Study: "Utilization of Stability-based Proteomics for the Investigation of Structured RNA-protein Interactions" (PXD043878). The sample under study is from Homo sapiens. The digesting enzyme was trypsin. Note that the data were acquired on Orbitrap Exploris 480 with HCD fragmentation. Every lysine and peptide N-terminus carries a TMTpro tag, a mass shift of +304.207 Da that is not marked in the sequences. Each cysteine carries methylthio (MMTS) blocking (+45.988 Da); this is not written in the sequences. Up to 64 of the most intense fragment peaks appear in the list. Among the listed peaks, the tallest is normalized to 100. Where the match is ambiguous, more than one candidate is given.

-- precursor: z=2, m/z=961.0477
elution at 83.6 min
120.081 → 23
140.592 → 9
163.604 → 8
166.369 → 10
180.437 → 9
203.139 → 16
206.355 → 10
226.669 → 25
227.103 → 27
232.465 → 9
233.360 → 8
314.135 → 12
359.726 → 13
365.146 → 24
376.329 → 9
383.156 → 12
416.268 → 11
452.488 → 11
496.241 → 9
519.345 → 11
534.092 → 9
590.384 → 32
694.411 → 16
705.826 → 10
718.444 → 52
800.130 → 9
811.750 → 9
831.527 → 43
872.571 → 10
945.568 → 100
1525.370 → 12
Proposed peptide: TLAQLNPESSLFIIA
Posterior probability: 90%
Could also be: none close
Mods: only the fixed ones | Formula: C82[13C]7H146N18[15N]2O26 | Calculated monoisotopic mass: 1920.0893 Da | Bonds covered: 6 of 14 | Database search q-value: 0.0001 | Protein match: Glucose-6-phosphate isomerase (GPI, P06744) | Neutral mass: 1920.081 Da | Peptide ends: one end was not made by the enzyme
Assignments:
120.081 → 23 (Imm-F)
140.592 → 9 (?)
163.604 → 8 (?)
166.369 → 10 (?)
180.437 → 9 (?)
203.139 → 16 (y(2))
206.355 → 10 (?)
226.669 → 25 (?)
227.103 → 27 (PE internal)
232.465 → 9 (?)
233.360 → 8 (?)
314.135 → 12 (PES internal)
359.726 → 13 (?)
365.146 → 24 (?)
376.329 → 9 (?)
383.156 → 12 (?)
416.268 → 11 (?)
452.488 → 11 (?)
496.241 → 9 (?)
519.345 → 11 (b(2))
534.092 → 9 (?)
590.384 → 32 (b(3))
694.411 → 16 (?)
705.826 → 10 (?)
718.444 → 52 (b(4))
800.130 → 9 (?)
811.750 → 9 (?)
831.527 → 43 (b(5))
872.571 → 10 (?)
945.568 → 100 (b(6))
1525.370 → 12 (?)